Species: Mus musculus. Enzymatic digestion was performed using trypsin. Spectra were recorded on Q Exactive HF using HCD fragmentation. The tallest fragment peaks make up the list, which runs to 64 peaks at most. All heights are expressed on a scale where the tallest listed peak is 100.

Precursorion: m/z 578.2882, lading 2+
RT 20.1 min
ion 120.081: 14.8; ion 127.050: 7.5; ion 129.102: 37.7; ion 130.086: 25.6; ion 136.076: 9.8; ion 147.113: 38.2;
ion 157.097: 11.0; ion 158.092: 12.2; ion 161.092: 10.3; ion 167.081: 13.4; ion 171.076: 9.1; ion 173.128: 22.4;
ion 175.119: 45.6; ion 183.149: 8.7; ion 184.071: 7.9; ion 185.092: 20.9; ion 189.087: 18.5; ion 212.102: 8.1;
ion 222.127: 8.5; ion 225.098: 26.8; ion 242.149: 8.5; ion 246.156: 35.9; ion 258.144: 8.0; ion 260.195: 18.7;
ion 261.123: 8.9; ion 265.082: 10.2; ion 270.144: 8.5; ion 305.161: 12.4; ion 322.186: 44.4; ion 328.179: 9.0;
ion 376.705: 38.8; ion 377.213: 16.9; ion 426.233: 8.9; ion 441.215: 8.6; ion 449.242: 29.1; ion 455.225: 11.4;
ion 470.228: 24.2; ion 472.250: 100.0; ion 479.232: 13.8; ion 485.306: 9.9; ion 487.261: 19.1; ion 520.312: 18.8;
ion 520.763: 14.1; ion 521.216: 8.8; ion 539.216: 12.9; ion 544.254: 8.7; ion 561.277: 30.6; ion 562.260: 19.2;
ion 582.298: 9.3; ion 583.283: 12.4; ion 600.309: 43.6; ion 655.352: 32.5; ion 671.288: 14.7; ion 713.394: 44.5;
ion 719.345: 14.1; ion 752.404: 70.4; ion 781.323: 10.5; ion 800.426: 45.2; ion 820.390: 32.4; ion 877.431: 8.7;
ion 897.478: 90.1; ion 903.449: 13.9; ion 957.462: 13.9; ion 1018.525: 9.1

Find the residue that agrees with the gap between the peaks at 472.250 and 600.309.
Gap of 128.059 observed, consistent with residue mass 128.059 for glutamine (Q).

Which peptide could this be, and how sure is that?
GSNPSLQPEAR - 0.99

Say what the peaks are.
175.119 -> y(1) | 246.156 -> y(2) | 472.250 -> y(4) | 600.309 -> y(5) | 713.394 -> y(6) | 800.426 -> y(7) | 897.478 -> y(8) | 449.242 -> y(8)^2 | 158.092 -> y(1)-NH3 | 455.225 -> y(4)-NH3 | 582.298 -> y(5)-H2O | 583.283 -> y(5)-NH3 | 127.050 -> b(2)-H2O | 426.233 -> PSLQ internal

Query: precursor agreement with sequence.
Since the calculated m/z is 578.2913, the error works out to -5.3 ppm.

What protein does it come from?
Leucine rich repeat containing 37 (Lrrc37, A2A9H6), residues 3267 to 3277 (other genes whose proteins hold it: 1).

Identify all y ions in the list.
y1, y2, y4, y5, y6, y7 and y8.

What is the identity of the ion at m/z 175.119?
m/z 175.119 represents y(1), namely the last residue (R), charge 1+.